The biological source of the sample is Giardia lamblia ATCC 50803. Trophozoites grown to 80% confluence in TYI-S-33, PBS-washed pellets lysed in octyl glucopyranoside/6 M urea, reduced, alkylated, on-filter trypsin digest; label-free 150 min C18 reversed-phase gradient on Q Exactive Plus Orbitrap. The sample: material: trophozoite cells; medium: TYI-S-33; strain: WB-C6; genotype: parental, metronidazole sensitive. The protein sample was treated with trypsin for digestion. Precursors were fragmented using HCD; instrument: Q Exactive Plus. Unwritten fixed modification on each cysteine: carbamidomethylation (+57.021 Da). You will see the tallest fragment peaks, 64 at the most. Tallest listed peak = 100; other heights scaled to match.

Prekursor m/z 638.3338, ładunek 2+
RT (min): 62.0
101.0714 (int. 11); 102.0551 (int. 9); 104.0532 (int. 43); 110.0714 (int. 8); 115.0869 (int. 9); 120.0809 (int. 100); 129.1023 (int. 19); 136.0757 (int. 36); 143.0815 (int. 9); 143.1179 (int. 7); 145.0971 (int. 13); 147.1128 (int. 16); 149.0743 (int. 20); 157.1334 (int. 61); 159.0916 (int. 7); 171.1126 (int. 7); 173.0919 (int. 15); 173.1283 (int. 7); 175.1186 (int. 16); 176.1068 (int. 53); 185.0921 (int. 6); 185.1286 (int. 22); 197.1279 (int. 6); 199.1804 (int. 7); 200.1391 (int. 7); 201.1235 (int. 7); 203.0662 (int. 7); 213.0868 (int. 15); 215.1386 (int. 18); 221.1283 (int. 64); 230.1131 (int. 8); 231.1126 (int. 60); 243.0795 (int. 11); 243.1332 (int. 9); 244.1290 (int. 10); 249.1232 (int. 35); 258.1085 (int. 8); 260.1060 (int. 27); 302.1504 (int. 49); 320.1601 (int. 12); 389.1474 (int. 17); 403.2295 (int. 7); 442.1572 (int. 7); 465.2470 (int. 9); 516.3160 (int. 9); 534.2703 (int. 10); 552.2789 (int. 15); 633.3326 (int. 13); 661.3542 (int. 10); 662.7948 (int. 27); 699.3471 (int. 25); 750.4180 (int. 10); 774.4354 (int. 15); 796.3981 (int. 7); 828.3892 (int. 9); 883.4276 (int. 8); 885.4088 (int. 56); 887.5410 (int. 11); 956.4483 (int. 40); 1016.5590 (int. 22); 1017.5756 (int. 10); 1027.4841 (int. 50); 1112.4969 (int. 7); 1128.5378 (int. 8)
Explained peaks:
m/z 101.0714: immonium Q
m/z 102.0551: immonium E
m/z 104.0532: immonium M
m/z 129.1023: y1-H2O
m/z 147.1128: y1
m/z 243.0795: b2-NH3
m/z 260.1060: b2
m/z 389.1474: b3
m/z 661.3542: y6
m/z 774.4354: y7
m/z 1016.5590: y9
Candidate peptides: {"MQEIIDLNATK": "75%"}
Observed mass: 1274.653 Da